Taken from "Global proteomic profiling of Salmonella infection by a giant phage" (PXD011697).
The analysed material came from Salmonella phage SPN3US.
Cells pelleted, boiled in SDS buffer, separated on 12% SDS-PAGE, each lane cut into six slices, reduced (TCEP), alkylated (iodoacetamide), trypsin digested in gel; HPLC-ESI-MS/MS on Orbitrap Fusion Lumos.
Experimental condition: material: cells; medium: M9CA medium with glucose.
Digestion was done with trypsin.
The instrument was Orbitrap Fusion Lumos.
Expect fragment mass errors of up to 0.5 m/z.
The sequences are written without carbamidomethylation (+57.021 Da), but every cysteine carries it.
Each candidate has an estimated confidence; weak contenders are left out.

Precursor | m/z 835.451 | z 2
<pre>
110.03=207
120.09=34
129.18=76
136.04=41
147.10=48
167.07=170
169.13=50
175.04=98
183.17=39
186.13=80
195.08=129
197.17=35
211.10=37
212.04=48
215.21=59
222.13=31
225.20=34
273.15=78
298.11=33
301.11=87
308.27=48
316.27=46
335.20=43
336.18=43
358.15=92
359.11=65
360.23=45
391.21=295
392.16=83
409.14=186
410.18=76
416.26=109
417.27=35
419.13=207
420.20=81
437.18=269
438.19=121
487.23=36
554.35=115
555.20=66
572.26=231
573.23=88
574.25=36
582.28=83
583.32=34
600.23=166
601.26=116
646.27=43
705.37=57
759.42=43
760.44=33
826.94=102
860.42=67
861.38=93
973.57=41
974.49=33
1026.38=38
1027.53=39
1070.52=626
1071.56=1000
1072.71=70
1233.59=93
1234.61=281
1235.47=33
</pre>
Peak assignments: y1+ at 175.04; y4+ at 416.26; y6+ at 646.27; y7+ at 759.42; y8+ at 860.42; y9+ at 973.57; y9++ at 487.23; y10+ at 1070.52; y11+ at 1233.59; b4+ at 437.18; b5+ at 600.23; y13-H2O++ at 705.37; b2-H2O+ at 225.20; b4-H2O+ at 419.13; b5-H2O+ at 582.28; a2+ at 215.21; a4+ at 409.14; a5+ at 572.26; imm(H) at 110.03; imm(Y) at 136.04; y4+ isotope at 417.27; b4-H2O+ isotope at 420.20; b5-H2O+ isotope at 583.32
Suggested sequence: EIGHYPITLTEAGLR [very high, 99%]
Mods: none
Elemental formula: C75H120N20O23
Calculated mass: 1668.8835 Da
Backbone bonds with an ion: 8 of 14
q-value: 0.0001
Residues whose order the peaks leave open: E1-H4, T10-E11, A12-L14